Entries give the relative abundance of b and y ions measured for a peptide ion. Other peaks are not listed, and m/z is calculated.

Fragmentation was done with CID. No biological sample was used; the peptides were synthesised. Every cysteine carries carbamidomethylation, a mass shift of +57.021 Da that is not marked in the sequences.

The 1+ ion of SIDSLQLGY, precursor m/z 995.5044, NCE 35
316.150 3 b(3)
403.182 2 b(4)
480.245 47 y(4)
516.266 11 b(5)
593.329 5 y(5)
644.325 30 b(6)
680.361 3 y(6)
757.409 100 b(7)
795.388 6 y(7)
814.430 44 b(8)

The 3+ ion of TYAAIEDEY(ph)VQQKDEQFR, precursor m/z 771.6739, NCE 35
265.118 7 b(2)
336.155 7 b(3)
407.193 7 b(4)
411.709 1 y(6)^2
450.246 1 y(3)
475.738 2 y(7)^2
520.277 6 b(5)
539.767 1 y(8)^2
579.289 2 y(4)
589.302 3 y(9)^2
649.319 3 b(6)
694.315 2 y(5)
710.816 5 y(10)^2
832.851 25 y(12)^2
897.373 47 y(13)^2
932.388 1 b(15)^2
953.915 52 y(14)^2
989.433 45 y(15)^2
1024.952 100 y(16)^2

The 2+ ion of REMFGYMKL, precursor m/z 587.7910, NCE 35
260.197 18 y(2)
286.151 1 b(2)
391.237 5 y(3)
392.676 1 b(6)^2
417.191 2 b(3)
509.740 1 y(8)^2
522.244 10 b(8)^2
554.301 2 y(4)
564.260 9 b(4)
611.322 2 y(5)
621.281 6 b(5)
758.391 2 y(6)
784.345 36 b(6)
889.431 1 y(7)
915.385 100 b(7)
1043.480 6 b(8)

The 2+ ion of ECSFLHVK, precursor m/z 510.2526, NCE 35
147.113 11 y(1)
246.181 18 y(2)
248.666 3 y(4)^2
290.081 17 b(2)
365.716 18 y(6)^2
377.113 3 b(3)
383.240 34 y(3)
387.666 3 b(6)^2
437.200 2 b(7)^2
445.731 43 y(7)^2
496.324 48 y(4)
637.265 1 b(5)
643.393 17 y(5)
730.425 100 y(6)
774.324 11 b(6)
873.392 53 b(7)
890.455 10 y(7)

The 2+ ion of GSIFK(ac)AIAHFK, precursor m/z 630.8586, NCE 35
258.145 4 b(3)
294.181 20 y(2)
405.213 4 b(4)
428.756 5 y(7)^2
431.240 34 y(3)
484.272 4 b(9)^2
502.277 100 y(4)
558.832 24 y(9)^2
575.319 7 b(5)
602.348 6 y(10)^2
615.361 31 y(5)
646.356 7 b(6)
686.398 65 y(6)
759.440 9 b(7)
830.477 10 b(8)
856.504 43 y(7)
967.536 27 b(9)
1003.572 32 y(8)
1114.604 20 b(10)
1116.656 2 y(9)

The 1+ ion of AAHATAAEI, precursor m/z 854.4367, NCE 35
280.140 2 b(3)
351.178 6 b(4)
452.225 8 b(5)
523.262 21 b(6)
594.299 46 b(7)
712.362 20 y(7)
723.342 100 b(8)

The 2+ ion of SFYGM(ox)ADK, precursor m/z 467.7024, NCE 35
147.113 2 y(1)
235.108 28 b(2)
262.140 2 y(2)
333.177 2 y(3)
350.652 8 y(6)^2
398.171 9 b(3)
424.186 4 y(7)^2
537.234 23 y(5)
602.228 1 b(5)
673.265 2 b(6)
700.297 100 y(6)
788.292 3 b(7)

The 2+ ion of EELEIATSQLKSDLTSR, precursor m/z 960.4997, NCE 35
363.199 9 y(3)
372.177 6 b(3)
476.283 45 y(4)
501.219 15 b(4)
567.809 4 y(10)^2
591.310 10 y(5)
614.303 9 b(5)
618.333 7 y(11)^2
653.852 10 y(12)^2
678.342 55 y(6)
685.340 5 b(6)
710.394 39 y(13)^2
774.915 22 y(14)^2
779.404 2 b(14)^2
786.388 10 b(7)
806.437 52 y(7)
829.928 7 b(15)^2
831.457 43 y(15)^2
873.420 6 b(8)
895.978 15 y(16)^2
919.521 33 y(8)
1001.479 5 b(9)
1047.579 22 y(9)
1114.563 12 b(10)
1134.611 57 y(10)
1235.659 66 y(11)
1242.658 7 b(11)
1306.696 100 y(12)
1329.690 6 b(12)
1419.780 21 y(13)
1444.717 24 b(13)
1548.823 6 y(14)
1557.801 2 b(14)
1658.848 1 b(15)
1661.907 4 y(15)

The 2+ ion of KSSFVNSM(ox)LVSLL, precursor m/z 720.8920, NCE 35
245.186 8 y(2)
332.218 17 y(3)
431.286 4 y(4)
450.235 4 b(4)
505.752 6 b(9)^2
544.370 6 y(5)
549.303 21 b(5)
555.287 19 b(10)^2
598.803 36 b(11)^2
655.345 75 b(12)^2
663.346 9 b(6)
691.406 4 y(6)
750.378 6 b(7)
778.438 6 y(7)
892.481 9 y(8)
897.413 8 b(8)
991.549 4 y(9)
1010.498 21 b(9)
1109.566 100 b(10)
1196.598 30 b(11)

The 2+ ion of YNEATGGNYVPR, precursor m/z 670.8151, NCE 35
272.172 75 y(2)
278.114 23 b(2)
371.240 25 y(3)
407.156 16 b(3)
432.222 1 y(8)^2
478.193 17 b(4)
532.262 4 y(10)^2
534.303 17 y(4)
579.241 15 b(5)
589.283 5 y(11)^2
636.262 6 b(6)
648.346 14 y(5)
693.284 2 b(7)
705.368 24 y(6)
762.389 100 y(7)
807.327 5 b(8)
863.437 96 y(8)
934.474 50 y(9)
970.390 13 b(9)
1063.517 31 y(10)
1069.458 49 b(10)
1166.511 5 b(11)

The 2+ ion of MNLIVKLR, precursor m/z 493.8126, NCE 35
175.119 6 y(1)
246.091 52 b(2)
288.203 14 y(2)
314.729 3 y(5)^2
359.175 58 b(3)
371.271 41 y(6)^2
416.298 31 y(3)
428.292 37 y(7)^2
472.259 13 b(4)
515.366 100 y(4)
571.327 5 b(5)
628.450 87 y(5)
741.535 48 y(6)
812.506 6 b(7)
855.577 14 y(7)

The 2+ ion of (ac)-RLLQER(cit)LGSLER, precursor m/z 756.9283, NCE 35
304.162 8 y(2)
312.203 5 b(2)
337.695 2 y(6)^2
416.238 4 y(7)^2
417.246 8 y(3)
425.287 9 b(3)
476.782 4 b(7)^2
480.759 4 y(8)^2
504.278 16 y(4)
505.293 5 b(8)^2
544.788 30 y(9)^2
548.809 1 b(9)^2
553.346 20 b(4)
561.299 68 y(5)
601.330 7 y(10)^2
605.351 7 b(10)^2
657.872 12 y(11)^2
669.872 18 b(11)^2
674.383 95 y(6)
682.388 100 b(5)
831.468 46 y(7)
839.473 17 b(6)
952.557 21 b(7)
960.511 14 y(8)
1009.579 12 b(8)
1088.569 8 y(9)
1096.611 10 b(9)
1201.654 4 y(10)
1209.695 12 b(10)
1314.738 14 y(11)
1338.738 60 b(11)

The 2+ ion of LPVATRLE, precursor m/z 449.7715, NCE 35
211.144 12 b(2)
261.145 1 y(2)
310.213 5 b(3)
319.703 2 b(6)^2
344.703 4 y(6)^2
376.245 2 b(7)^2
381.250 3 b(4)
393.229 100 y(7)^2
417.246 2 y(3)
518.293 12 y(4)
589.330 28 y(5)
638.398 2 b(6)
688.399 29 y(6)
751.482 2 b(7)
785.452 5 y(7)

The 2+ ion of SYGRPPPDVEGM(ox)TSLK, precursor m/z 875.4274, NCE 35
464.225 100 b(4)
652.333 25 y(6)
745.833 17 b(14)^2
750.380 17 y(14)^2
802.375 25 b(15)^2
870.410 42 b(8)
969.479 8 b(9)
1098.521 42 b(10)
1286.630 75 y(12)
1302.578 8 b(12)